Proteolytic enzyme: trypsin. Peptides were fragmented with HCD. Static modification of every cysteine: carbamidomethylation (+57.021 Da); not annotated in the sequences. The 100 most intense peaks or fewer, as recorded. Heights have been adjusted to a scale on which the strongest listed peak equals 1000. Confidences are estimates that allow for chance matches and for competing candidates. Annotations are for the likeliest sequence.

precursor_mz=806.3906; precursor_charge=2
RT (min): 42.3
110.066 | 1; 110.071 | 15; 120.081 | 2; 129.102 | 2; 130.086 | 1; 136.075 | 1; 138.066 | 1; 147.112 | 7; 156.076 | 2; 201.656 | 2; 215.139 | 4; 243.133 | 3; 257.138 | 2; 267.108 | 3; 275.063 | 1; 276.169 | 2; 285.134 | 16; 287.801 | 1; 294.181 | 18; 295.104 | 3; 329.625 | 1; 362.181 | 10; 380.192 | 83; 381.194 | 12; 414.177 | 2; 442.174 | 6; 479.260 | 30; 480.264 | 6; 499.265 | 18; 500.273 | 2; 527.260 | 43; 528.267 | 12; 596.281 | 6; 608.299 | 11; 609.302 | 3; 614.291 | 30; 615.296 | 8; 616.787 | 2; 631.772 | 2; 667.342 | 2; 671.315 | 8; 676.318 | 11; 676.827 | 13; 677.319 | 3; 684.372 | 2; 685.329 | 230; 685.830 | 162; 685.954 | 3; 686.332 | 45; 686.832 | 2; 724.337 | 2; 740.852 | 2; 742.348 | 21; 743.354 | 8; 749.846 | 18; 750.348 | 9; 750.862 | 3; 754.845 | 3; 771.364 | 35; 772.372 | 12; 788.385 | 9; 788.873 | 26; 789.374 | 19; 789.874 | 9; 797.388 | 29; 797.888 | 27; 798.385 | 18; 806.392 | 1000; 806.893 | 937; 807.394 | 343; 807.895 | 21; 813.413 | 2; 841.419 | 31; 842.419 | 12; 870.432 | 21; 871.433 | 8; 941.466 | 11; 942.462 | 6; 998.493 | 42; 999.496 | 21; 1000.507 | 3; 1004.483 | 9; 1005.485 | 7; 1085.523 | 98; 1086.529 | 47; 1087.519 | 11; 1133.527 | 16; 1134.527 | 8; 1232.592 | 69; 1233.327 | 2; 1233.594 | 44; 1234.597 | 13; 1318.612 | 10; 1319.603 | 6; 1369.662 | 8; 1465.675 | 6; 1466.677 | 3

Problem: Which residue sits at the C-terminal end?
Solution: The residue is lysine (K).

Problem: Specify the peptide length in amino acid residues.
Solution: 14 residues long.

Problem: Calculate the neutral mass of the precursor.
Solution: (m/z − 1.00728) × 2 = 1610.767 Da.

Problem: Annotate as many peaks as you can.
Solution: 147.112 y1; 294.181 y2; 479.260 y4; 608.299 y5; 771.364 y6; 870.432 y7; 941.466 y8; 998.493 y9; 1085.523 y10; 1232.592 y11; 1369.662 y12; 685.329 y12^2; 749.846 y13^2; 243.133 b2; 380.192 b3; 527.260 b4; 614.291 b5; 671.315 b6; 742.348 b7; 841.419 b8; 1004.483 b9; 1133.527 b10; 1318.612 b12; 1465.675 b13; 129.102 y1-18; 130.086 y1-17; 276.169 y2-18; 676.318 y12-18^2; 740.852 y13-18^2; 362.181 b3-18; 596.281 b5-18; 724.337 b7-18; 215.139 a2; 499.265 a4; 797.388 p-18^2; 806.392 p^2; 257.138 internal HF-28; 267.108 internal EH; 285.134 internal HF; 414.177 internal EHF; 110.071 H immonium; 120.081 F immonium; 136.075 Y immonium; 381.194 b3 isotope; 480.264 y4 isotope; 500.273 a4 isotope; 528.267 b4 isotope; 609.302 y5 isotope; 615.296 b5 isotope; 685.830 y12^2 isotope; 686.332 y12^2 2nd isotope; 686.832 y12^2 3rd isotope; 743.354 b7 isotope; 750.348 y13^2 isotope; 772.372 y6 isotope; 797.888 p-18^2 isotope; 798.385 p-18^2 2nd isotope; 806.893 p^2 isotope; 807.394 p^2 2nd isotope; 807.895 p^2 3rd isotope; 842.419 b8 isotope; 871.433 y7 isotope; 942.462 y8 isotope; 999.496 y9 isotope; 1000.507 y9 2nd isotope; 1005.485 b9 isotope; 1086.529 y10 isotope; 1134.527 b10 isotope; 1233.594 y11 isotope; 1234.597 y11 2nd isotope; 1466.677 b13 isotope

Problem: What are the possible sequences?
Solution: LEHFSGAVYEGQFK, firm, 99%

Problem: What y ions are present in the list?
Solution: y1, y2, y4, y5, y6, y7, y8, y9, y10, y11, y12 and y13.

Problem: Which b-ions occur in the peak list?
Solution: b2, b3, b4, b5, b6, b7, b8, b9, b10, b12 and b13.

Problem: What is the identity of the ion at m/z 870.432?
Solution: The peak at m/z 870.432 comes from y7, that is, the last 7 residues (VYEGQFK), charge 1+.